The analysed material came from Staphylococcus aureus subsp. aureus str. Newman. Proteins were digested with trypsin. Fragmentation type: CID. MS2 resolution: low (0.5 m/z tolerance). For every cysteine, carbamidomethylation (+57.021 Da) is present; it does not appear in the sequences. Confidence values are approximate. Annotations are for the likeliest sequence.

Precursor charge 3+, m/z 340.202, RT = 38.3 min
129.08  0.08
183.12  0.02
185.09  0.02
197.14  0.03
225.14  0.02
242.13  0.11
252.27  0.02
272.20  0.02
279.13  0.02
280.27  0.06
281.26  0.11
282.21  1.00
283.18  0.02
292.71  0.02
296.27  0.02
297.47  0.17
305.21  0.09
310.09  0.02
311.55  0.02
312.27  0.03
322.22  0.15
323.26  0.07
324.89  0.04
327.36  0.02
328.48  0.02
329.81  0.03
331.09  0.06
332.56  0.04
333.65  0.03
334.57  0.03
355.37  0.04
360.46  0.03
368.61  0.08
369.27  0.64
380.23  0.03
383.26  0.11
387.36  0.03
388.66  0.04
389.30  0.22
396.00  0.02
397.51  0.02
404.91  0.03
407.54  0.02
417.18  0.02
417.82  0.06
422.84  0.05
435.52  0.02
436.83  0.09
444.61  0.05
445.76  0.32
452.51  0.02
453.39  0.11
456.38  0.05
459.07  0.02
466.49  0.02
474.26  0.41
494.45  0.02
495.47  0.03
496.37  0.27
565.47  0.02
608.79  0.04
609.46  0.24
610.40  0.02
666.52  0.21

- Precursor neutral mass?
  Result 1017.584 Da; calc: (m/z − 1.00728) × 3.

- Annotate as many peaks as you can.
  185.09: y1
282.21: y2
389.30: y6^2+
445.76: y7^2+
474.26: y8^2+
129.08: b2
242.13: b3
355.37: b4
456.38: b5
369.27: b7^2+
436.83: y7-H2O^2+

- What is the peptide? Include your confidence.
  AGLLTR(+10)DPR(+10) (confidence 99%)